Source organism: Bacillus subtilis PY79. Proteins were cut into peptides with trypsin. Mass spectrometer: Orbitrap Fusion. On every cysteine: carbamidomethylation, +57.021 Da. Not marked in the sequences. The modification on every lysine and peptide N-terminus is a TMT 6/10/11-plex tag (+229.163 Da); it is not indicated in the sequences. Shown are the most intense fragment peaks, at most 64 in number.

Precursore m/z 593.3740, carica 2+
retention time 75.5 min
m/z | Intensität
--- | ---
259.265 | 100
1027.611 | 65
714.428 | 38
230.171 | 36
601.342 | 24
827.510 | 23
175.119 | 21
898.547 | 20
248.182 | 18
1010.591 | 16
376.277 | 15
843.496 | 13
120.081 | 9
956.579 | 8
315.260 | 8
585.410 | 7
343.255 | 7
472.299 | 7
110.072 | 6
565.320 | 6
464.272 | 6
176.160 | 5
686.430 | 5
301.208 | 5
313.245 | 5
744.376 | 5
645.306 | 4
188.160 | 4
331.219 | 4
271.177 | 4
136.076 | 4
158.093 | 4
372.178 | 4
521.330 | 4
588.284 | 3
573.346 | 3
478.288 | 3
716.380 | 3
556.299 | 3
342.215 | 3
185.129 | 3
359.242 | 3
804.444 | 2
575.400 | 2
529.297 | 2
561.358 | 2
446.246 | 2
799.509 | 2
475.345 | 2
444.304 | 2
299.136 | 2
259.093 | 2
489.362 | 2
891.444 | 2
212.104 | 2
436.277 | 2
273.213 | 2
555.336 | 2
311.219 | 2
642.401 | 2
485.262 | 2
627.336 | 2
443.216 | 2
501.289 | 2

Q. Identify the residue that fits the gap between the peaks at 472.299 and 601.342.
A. For a gap of 129.043, the match is glutamate (E), with residue mass 129.043.

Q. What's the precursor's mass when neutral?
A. In daltons, 1184.733, from (m/z − 1.00728) × 2.

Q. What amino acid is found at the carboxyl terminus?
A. R, that is, arginine.

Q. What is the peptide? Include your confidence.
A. {"IEELIAIR": "firm, 99%"}

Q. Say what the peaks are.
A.
158.093 → y1-NH3
175.119 → y1
230.171 → cleaved tag
271.177 → y2-NH3
315.260 → a1
342.215 → y3-NH3
343.255 → b1
359.242 → y3
372.178 → int. EEL
444.304 → a2
472.299 → b2
485.262 → int. EELI
573.346 → a3
585.410 → y5
601.342 → b3
686.430 → a4
714.428 → b4
827.510 → b5
843.496 → y7
898.547 → b6

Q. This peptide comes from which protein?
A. N-acetyldiaminopimelate deacetylase (ykuR, O34916), residues 3 to 10.

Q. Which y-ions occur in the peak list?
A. y1, y3, y5 and y7.

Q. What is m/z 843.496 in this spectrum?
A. m/z 843.496 is assigned as y7, that is, the last 7 residues (EELIAIR), charge 1+.